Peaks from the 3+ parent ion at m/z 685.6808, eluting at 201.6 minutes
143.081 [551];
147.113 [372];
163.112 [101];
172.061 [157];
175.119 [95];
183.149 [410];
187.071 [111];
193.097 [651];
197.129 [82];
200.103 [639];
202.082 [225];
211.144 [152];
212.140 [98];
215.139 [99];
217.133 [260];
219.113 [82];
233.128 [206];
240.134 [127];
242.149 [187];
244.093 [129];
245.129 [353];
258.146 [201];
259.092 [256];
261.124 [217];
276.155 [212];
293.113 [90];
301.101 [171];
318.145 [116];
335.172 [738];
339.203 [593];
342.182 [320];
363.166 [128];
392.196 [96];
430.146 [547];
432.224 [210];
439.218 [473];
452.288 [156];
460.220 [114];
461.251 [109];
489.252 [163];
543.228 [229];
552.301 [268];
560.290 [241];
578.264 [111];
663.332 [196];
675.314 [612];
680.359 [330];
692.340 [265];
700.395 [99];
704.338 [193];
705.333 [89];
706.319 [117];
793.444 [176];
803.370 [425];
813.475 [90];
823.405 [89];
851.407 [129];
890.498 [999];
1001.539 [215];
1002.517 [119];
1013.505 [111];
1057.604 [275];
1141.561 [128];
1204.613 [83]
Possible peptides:
* AAGYPPFFADQPIQIYEK (99%)
Mods: none
Calculated mass: 2054.0149 Da
Explained intensity: 55%
Bond coverage: 13 of 17
Assigned peaks: 143.081 [b2], 147.113 [y1], 200.103 [b3], 258.146 [y2-H2O], 276.155 [y2], 318.145 [int(GYP)], 335.172 [a4], 339.203 [int(QPI)], 342.182 [int(PPF)], 363.166 [b4], 392.196 [int(PFF)], 432.224 [a5], 439.218 [y3], 452.288 [int(PIQI)], 460.220 [b5], 489.252 [int(PPFF)], 552.301 [y4], 560.290 [int(PPFFA)], 578.264 [int(PFFAD)], 663.332 [y5-NH3], 675.314 [int(PPFFAD)], 680.359 [y5], 704.338 [b7], 706.319 [int(PFFADQ)], 793.444 [y6], 851.407 [b8], 890.498 [y7], 1204.613 [y10]

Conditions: Species sampled: Homo sapiens. Sample conditions: material: cell line; strain: OVSAHO. These are HCD spectra.